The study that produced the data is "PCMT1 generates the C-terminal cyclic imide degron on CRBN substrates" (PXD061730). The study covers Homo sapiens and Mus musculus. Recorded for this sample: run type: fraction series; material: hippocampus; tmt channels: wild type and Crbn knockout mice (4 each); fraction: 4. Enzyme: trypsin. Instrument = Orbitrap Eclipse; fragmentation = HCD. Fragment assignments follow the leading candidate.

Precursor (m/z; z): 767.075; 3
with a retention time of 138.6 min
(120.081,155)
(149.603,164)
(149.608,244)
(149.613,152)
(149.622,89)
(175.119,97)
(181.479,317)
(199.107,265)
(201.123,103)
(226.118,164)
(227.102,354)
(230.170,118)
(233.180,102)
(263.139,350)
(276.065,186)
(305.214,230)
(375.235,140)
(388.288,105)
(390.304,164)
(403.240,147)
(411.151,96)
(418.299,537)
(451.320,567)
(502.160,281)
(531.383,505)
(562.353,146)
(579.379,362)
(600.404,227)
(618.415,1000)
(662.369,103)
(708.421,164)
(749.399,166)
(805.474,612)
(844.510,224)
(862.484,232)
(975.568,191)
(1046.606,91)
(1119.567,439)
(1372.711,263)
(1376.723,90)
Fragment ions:
  451.320 y1
  579.379 y2
  708.421 y3
  805.474 y4
  403.240 y4++
  418.299 b1
  531.383 b2
  618.415 b3
  844.510 b5
  1119.567 b7
  562.353 y2-NH3
  600.404 b3-H2O
  390.304 a1
  199.107 int. PE-CO
  201.123 int. LS
  227.102 int. PE
  276.065 int. C(cam)D
  502.160 int. PEC(cam)D
  120.081 imm. F
  305.214 tag ion
Candidate: (tmtpro)-LLSPEC(cam)DIFDPEQK(tmtpro), 99%
Modifications: a TMTpro tag on the N-terminus, carbamidomethylation on C6 and a TMTpro tag on K14; Theoretical neutral mass: 2298.2063 Da; Backbone bonds with an ion: 9 of 13; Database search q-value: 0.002; Organism: Mus musculus; Neutral mass: 2298.203 Da